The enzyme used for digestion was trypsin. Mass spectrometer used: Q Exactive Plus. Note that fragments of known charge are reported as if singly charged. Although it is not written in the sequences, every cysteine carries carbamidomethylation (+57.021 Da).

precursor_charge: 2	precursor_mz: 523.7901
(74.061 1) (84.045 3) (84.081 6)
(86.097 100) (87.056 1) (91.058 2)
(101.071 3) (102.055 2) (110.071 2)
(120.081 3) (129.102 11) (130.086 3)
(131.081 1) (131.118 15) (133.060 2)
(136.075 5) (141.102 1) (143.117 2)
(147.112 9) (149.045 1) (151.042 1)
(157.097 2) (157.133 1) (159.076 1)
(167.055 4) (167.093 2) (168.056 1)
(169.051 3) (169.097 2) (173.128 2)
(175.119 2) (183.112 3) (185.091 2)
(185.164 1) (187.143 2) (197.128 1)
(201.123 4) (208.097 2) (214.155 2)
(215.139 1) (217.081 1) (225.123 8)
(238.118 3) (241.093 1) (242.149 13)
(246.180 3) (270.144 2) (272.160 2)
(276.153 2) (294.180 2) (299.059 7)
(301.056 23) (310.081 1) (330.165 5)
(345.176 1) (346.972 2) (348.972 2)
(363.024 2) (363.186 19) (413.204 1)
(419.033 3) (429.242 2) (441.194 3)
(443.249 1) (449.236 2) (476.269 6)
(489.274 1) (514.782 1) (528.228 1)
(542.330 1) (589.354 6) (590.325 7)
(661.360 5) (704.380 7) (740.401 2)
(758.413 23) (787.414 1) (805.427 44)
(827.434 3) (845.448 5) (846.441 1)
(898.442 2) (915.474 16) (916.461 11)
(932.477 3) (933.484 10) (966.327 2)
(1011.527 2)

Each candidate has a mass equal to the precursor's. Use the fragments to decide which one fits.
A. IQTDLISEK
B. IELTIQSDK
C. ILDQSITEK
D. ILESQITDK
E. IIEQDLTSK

Answer: A (IQTDLISEK).

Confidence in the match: 0.99
Marked peaks: 147.112: y1, 276.153: y2, 363.186: y3, 476.269: y4, 589.354: y5, 704.380: y6, 805.427: y7, 933.484: y8, 242.149: b2, 129.102: y1-18, 130.086: y1-17, 345.176: y3-18, 787.414: y7-18, 915.474: y8-18, 916.461: y8-17, 225.123: b2-17, 441.194: b4-17, 214.155: a2, 514.782: parent-18^2, 173.128: internal IS-28, 183.112: internal IS-18, 201.123: internal IS, 217.081: internal TD, 330.165: internal TDL, 443.249: internal TDLI, 74.061: imm. T, 84.045: imm. E-18, 84.081: imm. K-17, 86.097: imm. L/I, 101.071: imm. Q, 102.055: imm. E